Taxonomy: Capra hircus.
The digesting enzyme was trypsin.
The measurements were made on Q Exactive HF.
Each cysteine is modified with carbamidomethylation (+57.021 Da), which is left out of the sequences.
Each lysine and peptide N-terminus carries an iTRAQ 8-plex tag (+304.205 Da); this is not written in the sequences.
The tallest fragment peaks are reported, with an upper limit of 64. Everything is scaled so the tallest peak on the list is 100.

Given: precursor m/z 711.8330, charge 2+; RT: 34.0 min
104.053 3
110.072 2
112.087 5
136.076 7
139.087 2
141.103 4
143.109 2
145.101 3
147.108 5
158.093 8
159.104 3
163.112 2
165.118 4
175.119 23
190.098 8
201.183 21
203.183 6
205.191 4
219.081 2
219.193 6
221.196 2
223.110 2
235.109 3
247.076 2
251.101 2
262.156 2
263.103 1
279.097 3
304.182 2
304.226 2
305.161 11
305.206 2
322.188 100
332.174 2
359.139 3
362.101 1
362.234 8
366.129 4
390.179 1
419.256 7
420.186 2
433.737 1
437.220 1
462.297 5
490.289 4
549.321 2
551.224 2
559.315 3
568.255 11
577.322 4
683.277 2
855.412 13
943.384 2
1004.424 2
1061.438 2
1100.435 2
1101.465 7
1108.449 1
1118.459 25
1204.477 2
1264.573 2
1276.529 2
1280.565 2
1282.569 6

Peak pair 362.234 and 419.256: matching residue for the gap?
A gap of 57.022 fits glycine (G), residue mass 57.021.

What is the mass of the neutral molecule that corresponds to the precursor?
The m/z less the proton mass (1.00728), all multiplied by 2, is 1421.651 Da.

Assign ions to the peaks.
104.05 → M immonium
112.09 → R-NH3 immonium
136.08 → Y immonium
158.09 → y1-NH3+
175.12 → y1+
219.08 → int DM-CO
223.11 → int SY-CO
235.11 → int DF-CO
247.08 → int DM
251.10 → int SY
263.10 → int DF
279.10 → int YD
305.16 → y2-NH3+
322.19 → y2+
362.10 → int DMD
362.23 → b1+
366.13 → int SYD
419.26 → b2+
420.19 → y3-NH3+
437.22 → y3+
462.30 → a3+
490.29 → b3+
551.22 → y4-NH3+
559.32 → b4-H2O+
568.26 → y4+
577.32 → b4+
683.28 → y5+
855.41 → b6+
1004.42 → y8+
1061.44 → y9+
1101.47 → b8+

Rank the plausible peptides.
GGASYDMDFR
Certainty: 0.99
Runners-up: none found

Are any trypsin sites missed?
No missed cleavages.

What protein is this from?
Inter-alpha-trypsin inhibitor heavy chain 4 (ITIH4, A0A452EI46), residues 687 to 696; the same sequence is also encoded elsewhere (other genes: 1).

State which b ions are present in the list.
b1, b2, b3, b4, b6 and b8.

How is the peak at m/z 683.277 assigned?
The signal at m/z 683.277 corresponds to y5+, namely the last 5 residues (DMDFR), charge 1+.